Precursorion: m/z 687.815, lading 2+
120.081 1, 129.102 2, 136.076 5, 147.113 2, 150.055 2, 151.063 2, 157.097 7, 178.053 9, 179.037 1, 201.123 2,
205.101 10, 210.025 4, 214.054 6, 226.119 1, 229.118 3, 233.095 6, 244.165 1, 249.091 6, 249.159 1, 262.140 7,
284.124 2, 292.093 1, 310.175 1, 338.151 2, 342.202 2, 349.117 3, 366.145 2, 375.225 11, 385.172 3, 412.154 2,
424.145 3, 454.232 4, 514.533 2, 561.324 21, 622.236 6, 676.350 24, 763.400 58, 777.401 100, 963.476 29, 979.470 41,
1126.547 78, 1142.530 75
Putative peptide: TM[Oxidation]YWTDSVLDK
Probability: 99%
Runners-up: none
Modified residues: oxidation on M2; Formula: C61H91N13O21S; Theoretical neutral mass: 1373.6173 Da; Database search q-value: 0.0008; Source protein: Nidogen-2 (NID2, Q14112); Species: Homo sapiens; Precursor neutral mass: 1373.615 Da; Stretches of unproven order: T1-M2, S7-V8
Fragment annotation: 129.10 y1-H2O; 136.08 immonium Y; 147.11 y1; 201.12 int(LD-CO); 229.12 int(LD); 249.09 b2; 262.14 y2; 375.23 y3; 412.15 b3; 561.32 y5; 676.35 y6; 777.40 y7; 963.48 y8; 1126.55 y9

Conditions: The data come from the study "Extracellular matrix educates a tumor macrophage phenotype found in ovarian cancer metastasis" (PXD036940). The sample comes from Homo sapiens. Cleavage enzyme: trypsin. Instrument of acquisition: Q Exactive.